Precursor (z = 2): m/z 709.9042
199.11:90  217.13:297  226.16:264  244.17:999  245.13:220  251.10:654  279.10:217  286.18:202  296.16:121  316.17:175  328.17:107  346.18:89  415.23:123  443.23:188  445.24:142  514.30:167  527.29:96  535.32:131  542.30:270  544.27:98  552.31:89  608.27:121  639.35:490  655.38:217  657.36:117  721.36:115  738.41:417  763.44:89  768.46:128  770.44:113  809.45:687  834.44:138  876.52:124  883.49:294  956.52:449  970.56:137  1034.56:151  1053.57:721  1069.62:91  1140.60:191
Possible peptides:
#1 TAIVTVLIADQM(+15.99)K (90%)
Modifications: oxidation on M12
Monoisotopic mass: 1417.7851 Da
Precursor mass error: +6.2 ppm
Share of listed intensity explained: 13%
Protein: 8-amino-7-oxononanoate synthase (bioF-1, Q8KB43)
Residues: 340-352
Species: Chlorobaculum tepidum
Measured neutral mass: 1417.794 Da
Annotation: {"b3": 286.18, "y5-64": 544.27, "y5": 608.27, "y6-64": 657.36, "y6": 721.36, "y7-64": 770.44, "y7": 834.44, "y9-64": 970.56, "y9": 1034.56, "y10-64": 1069.62}
Further peaks fit a co-eluting peptide: DYSPFAVSTIYR/2 at m/z 709.85, with b2 279.10, y4 552.31, y5 639.35, y6 738.41, y7 809.45, y8 956.52, y9 1053.57, y10 1140.60

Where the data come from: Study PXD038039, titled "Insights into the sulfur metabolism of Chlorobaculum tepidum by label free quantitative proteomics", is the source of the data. Material from Chlorobaculum tepidum TLS was analysed. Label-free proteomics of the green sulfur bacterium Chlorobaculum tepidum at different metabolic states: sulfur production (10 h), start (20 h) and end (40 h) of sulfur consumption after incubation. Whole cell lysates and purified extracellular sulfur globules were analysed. Experimental condition: material: whole cell lysate; time: 20 hours post incubation. Enzyme used for proteolysis: trypsin. Fragmentation | HCD.